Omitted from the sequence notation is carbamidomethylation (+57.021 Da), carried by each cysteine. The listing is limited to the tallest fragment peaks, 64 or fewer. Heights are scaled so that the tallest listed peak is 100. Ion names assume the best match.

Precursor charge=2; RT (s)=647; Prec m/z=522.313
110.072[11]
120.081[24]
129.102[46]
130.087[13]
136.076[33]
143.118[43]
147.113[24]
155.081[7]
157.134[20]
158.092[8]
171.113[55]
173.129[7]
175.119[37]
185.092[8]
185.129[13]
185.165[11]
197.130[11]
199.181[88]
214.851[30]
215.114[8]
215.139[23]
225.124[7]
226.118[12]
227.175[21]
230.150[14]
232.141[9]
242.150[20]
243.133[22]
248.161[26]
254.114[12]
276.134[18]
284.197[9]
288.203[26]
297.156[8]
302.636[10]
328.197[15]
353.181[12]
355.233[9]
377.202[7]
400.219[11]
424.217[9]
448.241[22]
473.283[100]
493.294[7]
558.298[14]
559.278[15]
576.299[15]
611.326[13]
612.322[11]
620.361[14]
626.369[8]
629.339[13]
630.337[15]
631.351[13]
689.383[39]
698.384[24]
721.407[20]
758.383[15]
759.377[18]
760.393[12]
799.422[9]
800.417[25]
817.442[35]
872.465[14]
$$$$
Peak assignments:
147.113: y1+
248.161: y2+
377.202: y3+
448.241: y4+
576.299: y5+
689.383: y6+
817.442: y7+
227.175: b2+
355.233: b3+
129.102: y1-H2O+
130.087: y1-NH3+
230.150: y2-H2O+
559.278: y5-NH3+
800.417: y7-NH3+
400.219: y7-H2O++
199.181: a2+
Proposed peptide: LLQLQAETK
Assignment confidence: high, 90%
Other candidates: -
Molecular formula: C46H82N12O15 | Calculated monoisotopic mass: 1042.6023 Da | Bonds covered: 7 of 8 | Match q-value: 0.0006 | Protein match: peptidylprolyl isomerase (LOC100843542, I1GYS7) | Protein positions: 414-422 | Organism: Brachypodium distachyon | Precursor neutral mass: 1042.611 Da | Residues whose order the peaks leave open: none

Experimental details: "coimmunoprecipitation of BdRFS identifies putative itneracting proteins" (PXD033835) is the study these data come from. Sampled organism(s): Brachypodium distachyon. The sample: material: leaf; health: healthy; extract: co-immunoprecipitation eluate, in-gel trypsin digest. Digestion enzyme: trypsin. Data were collected with HCD fragmentation on Q Exactive HF.